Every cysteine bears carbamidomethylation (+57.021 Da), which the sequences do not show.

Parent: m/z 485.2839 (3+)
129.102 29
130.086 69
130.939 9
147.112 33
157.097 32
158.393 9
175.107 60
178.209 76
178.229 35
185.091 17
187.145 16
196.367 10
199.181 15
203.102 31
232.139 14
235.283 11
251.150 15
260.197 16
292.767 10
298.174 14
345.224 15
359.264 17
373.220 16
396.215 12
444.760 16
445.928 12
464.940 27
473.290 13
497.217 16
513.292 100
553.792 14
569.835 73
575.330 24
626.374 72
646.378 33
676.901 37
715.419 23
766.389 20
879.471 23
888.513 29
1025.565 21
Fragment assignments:
129.102,y1-H2O
130.086,y1-NH3
147.112,y1
175.107,a2
185.091,b2-H2O
203.102,b2
251.150,internal IH
260.197,y2
298.174,b3-H2O
359.264,y3
444.760,y7++
513.292,y8++
569.835,y9++
575.330,y5
626.374,y10++
646.378,y6
676.901,y11++
888.513,y7
1025.565,y8
Putative IDs:
  TTLIHK[GG]ASEVLK	near certain
Molecular formula: C64H112N18O20 | Matched intensity: 62% | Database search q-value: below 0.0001 | Protein: Cancer-related nucleoside-triphosphatase (NTPCR, Q9BSD7) | Residues whose order the peaks leave open: S8-E9

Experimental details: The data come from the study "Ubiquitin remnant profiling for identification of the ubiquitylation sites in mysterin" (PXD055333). Origin (species): Homo sapiens. The sample: strain: HEK293T; material: cells; genotype: mysterin ATPase mutant (K2426A/K2775A) overexpression; extract: K-ε-GG ubiquitin remnant peptide enrichment. Proteins were cut into peptides with trypsin. Spectra were recorded on Orbitrap Fusion Lumos using HCD fragmentation.